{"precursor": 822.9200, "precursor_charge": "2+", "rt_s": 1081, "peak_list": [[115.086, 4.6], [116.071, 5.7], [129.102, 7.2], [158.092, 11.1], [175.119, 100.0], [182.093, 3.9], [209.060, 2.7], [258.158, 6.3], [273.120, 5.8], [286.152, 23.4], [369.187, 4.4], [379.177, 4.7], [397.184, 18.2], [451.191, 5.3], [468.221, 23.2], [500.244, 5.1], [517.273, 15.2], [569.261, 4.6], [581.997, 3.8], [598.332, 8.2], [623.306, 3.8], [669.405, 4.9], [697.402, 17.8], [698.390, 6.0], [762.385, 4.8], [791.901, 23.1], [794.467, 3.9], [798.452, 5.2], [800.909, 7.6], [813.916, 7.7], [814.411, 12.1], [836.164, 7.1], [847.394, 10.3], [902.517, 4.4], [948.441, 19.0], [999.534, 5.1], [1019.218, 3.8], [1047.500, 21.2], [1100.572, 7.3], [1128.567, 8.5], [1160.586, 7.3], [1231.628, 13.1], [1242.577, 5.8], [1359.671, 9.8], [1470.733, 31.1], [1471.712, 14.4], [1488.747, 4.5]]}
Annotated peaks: 158.09 (y1-NH3), 175.12 (y1), 258.16 (a2), 273.12 (y2-NH3), 286.15 (b2), 397.18 (b3-NH3), 468.22 (b4-NH3), 500.24 (y4-NH3), 517.27 (y4), 598.33 (b5), 669.41 (a6), 697.40 (b6), 798.45 (b7), 813.92 (parent-H2O++), 814.41 (parent-NH3++), 847.39 (y7), 948.44 (y8), 999.53 (b9), 1047.50 (y9), 1100.57 (a10), 1128.57 (b10), 1160.59 (y10), 1231.63 (y11), 1470.73 (b13)
ID: (fo)-TRQALVTSNENLDR (confidence 85%)
Formula: C66H113N23O26; Cleavages seen: 9 of 13; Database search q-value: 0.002; From protein: OmpA-like domain-containing protein (NITMOv2_2507, A0A0K2GD97); Protein positions: 78-91; Species: Nitrospira moscoviensis; Order taken from the database: T1-R2, S8-N9, N11-D13

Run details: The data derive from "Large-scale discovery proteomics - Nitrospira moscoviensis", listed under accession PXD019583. Sampled organism(s): Nitrospira moscoviensis. The sample: strain: M-1; genome: NZ_CP011801.1; material: cells; medium: NOB mineral salts medium with nitrite; setting: membrane bioreactor, steady state; extract: membrane protein fraction (DDM solubilised). Digested with trypsin. Which instrument? Q Exactive.